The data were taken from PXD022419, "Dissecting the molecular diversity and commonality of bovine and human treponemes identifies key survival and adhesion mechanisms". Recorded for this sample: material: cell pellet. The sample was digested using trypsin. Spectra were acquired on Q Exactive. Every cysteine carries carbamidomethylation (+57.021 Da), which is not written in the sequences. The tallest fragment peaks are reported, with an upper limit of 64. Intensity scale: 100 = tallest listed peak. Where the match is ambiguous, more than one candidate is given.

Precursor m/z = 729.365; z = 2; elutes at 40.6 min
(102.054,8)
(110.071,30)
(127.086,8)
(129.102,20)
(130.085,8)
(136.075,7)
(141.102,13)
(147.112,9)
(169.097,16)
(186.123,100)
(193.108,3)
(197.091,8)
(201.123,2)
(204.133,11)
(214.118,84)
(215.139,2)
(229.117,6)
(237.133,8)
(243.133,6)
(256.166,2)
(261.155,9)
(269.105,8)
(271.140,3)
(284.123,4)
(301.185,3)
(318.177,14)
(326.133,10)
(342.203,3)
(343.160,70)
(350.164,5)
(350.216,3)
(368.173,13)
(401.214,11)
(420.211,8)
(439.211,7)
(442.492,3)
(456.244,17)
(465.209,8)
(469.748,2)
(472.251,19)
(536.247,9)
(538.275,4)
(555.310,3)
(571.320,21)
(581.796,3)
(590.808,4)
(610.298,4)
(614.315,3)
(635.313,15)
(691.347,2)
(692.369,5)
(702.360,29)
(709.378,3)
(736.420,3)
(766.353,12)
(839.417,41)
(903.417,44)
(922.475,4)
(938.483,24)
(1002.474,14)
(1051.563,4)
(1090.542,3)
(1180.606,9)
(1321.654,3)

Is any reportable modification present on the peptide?
Yes, it is modified: oxidation on M10.

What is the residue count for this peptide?
14 residues long.

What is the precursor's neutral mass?
1456.715 Da = 2 × (m/z − 1.00728).

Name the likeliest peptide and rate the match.
NVEIVHMVAM[Oxidation]GGGK
Probability correct: 99%
Competing matches: none found

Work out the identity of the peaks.
102.054 [immonium E], 110.071 [immonium H], 129.102 [y(1)-H2O], 130.085 [y(1)-NH3], 147.112 [y(1)], 186.123 [a(2)], 197.091 [b(2)-NH3], 201.123 [int(VE-CO)], 204.133 [y(2)], 214.118 [b(2)], 215.139 [int(EI-CO)], 229.117 [int(VE)], 237.133 [int(VH)], 243.133 [int(EI)], 261.155 [y(3)], 269.105 [int(HM)], 318.177 [y(4)], 326.133 [b(3)-NH3], 342.203 [int(VEI)], 343.160 [b(3)], 350.216 [int(IVH)], 368.173 [int(VHM)], 401.214 [y(5)-CH4SO], 439.211 [b(4)-NH3], 456.244 [b(4)], 465.209 [y(5)], 472.251 [y(6)-CH4SO], 536.247 [y(6)], 555.310 [b(5)], 571.320 [y(7)-CH4SO], 635.313 [y(7)], 692.369 [b(6)], 702.360 [y(8)-CH4SO], 766.353 [y(8)], 839.417 [y(9)-CH4SO], 903.417 [y(9)], 922.475 [b(8)], 938.483 [y(10)-CH4SO], 1002.474 [y(10)], 1051.563 [y(11)-CH4SO], 1180.606 [y(12)-CH4SO]

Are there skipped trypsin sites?
None were missed.

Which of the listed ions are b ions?
b2, b3, b4, b5, b6 and b8.

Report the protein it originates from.
4-hydroxybutyrate CoA-transferase (HMPREF9195_01873, A0AA87NTL5, Treponema medium), residues 53 to 66.

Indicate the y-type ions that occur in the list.
y1, y2, y3, y4, y5, y6, y7, y8, y9 and y10.